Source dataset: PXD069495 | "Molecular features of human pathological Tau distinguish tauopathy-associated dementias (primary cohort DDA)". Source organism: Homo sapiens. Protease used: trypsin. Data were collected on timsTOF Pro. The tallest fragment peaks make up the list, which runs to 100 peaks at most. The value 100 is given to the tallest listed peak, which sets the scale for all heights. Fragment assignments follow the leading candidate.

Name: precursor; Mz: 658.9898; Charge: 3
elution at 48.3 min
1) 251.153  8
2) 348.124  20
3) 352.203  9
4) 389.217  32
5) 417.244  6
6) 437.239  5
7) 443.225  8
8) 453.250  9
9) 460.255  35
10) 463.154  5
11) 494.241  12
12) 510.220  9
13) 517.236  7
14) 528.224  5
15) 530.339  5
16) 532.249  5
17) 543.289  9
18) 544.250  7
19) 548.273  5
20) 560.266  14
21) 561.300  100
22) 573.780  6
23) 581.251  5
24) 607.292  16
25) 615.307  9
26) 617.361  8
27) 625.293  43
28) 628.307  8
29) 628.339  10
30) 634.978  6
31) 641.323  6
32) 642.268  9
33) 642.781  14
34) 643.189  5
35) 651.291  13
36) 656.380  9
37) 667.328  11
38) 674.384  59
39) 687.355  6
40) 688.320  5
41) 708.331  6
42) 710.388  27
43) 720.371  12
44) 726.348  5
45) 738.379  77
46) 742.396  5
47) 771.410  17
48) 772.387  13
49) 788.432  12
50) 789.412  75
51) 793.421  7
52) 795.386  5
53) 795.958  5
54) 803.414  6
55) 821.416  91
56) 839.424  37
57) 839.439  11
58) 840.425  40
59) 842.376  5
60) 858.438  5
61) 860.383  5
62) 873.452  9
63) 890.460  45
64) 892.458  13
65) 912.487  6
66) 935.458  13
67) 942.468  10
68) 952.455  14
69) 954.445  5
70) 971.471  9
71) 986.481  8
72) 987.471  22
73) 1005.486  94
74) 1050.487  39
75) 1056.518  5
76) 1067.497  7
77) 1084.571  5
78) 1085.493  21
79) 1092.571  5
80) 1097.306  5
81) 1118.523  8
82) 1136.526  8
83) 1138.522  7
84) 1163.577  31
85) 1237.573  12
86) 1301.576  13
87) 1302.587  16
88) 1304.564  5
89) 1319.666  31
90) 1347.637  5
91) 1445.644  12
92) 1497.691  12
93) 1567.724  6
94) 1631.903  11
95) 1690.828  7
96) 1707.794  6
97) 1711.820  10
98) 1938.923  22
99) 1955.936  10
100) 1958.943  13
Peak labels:
  389.22 y4+
  460.26 y5+
  561.30 y6+
  674.38 y7+
  789.41 y8+
  890.46 y9+
  1005.49 y10+
  1136.53 y11+
  1237.57 y12+
  251.15 b2+
  352.20 b3+
  453.25 b4+
  625.29 b6+
  738.38 b7+
  839.42 b8+
  1085.49 b10+
  1301.58 b12+
  651.29 b12++
  443.23 y5-NH3+
  543.29 y6-H2O+
  656.38 y7-H2O+
  771.41 y8-H2O+
  772.39 y8-NH3+
  987.47 y10-H2O+
  494.24 y10-H2O++
  1118.52 y11-H2O+
  667.33 y13-NH3++
  1707.79 y17-NH3+
  607.29 b6-H2O+
  720.37 b7-H2O+
  821.42 b8-H2O+
  952.46 b9-H2O+
  1067.50 b10-H2O+
  1497.69 b14-H2O+
  710.39 a7+
  348.12 TMD internal
  840.43 b8+ M+1
  1302.59 b12+ M+1
Best hit: LHTTGDLTMDTDLTAANGK
Certainty: very high
PTMs: none
Formula: C81H135N23O32S
Precursor mass error: +5.6 ppm
Explained intensity: 66%
From protein: Heat shock 70 kDa protein 12A (HSPA12A, O43301)
Position in protein: 143-161
Organism: Homo sapiens
Neutral mass: 1973.948 Da
Residues the ladder does not order: L1-H2, G5-D6, A16-K19